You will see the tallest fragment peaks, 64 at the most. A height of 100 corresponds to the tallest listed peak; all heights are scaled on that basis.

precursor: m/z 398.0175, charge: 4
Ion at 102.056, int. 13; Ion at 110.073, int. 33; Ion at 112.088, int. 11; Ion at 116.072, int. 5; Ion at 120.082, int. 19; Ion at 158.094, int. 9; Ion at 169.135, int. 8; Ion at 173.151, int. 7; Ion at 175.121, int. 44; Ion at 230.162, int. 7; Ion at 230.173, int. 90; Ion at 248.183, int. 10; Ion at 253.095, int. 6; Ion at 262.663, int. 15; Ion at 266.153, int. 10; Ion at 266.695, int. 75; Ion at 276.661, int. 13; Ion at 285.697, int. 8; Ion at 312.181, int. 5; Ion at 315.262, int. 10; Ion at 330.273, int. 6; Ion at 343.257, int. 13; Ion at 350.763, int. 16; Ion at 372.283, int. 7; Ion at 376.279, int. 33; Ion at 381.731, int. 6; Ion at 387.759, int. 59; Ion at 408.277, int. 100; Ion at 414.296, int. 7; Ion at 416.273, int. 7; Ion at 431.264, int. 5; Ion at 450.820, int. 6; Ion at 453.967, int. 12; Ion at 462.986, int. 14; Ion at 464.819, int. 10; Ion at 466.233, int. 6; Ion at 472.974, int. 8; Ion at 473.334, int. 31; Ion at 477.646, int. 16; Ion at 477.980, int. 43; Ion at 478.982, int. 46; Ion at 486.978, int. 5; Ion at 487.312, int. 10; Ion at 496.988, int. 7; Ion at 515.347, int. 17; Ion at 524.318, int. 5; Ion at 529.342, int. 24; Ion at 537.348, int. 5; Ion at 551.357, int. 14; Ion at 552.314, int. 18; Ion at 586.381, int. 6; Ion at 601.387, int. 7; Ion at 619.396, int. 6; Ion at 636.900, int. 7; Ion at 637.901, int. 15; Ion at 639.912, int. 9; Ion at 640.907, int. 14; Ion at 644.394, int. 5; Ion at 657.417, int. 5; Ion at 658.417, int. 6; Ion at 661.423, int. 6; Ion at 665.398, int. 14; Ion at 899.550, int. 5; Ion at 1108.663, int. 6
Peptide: [TMT6plex]-IK[TMT6plex]DLEK[TMT6plex]R, low, 60%; else [TMT6plex]-LK[TMT6plex]DLEK[TMT6plex]R, very low, 35%
Marked peaks, taking the likeliest candidate:
175.121,y1
266.695,y2++
661.423,y3
387.759,y4++
416.273,y6+++
343.257,b1
350.763,b2++
408.277,b3++
464.819,b4++
529.342,b5++
158.094,y1-NH3
644.394,y3-NH3
315.262,a1
586.381,K[TMT6plex]DL internal
102.056,imm E
112.088,imm R-NH3
230.173,tag ion

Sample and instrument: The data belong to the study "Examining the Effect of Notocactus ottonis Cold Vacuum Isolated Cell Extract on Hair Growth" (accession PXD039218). Sample conditions: organism: Mus musculus; material: skin; treatment: vehicle (propylene glycol, ethanol, water); time: 1 week; fraction: 4. Cleavage enzyme: trypsin. Recorded with HCD fragmentation (instrument: Q Exactive).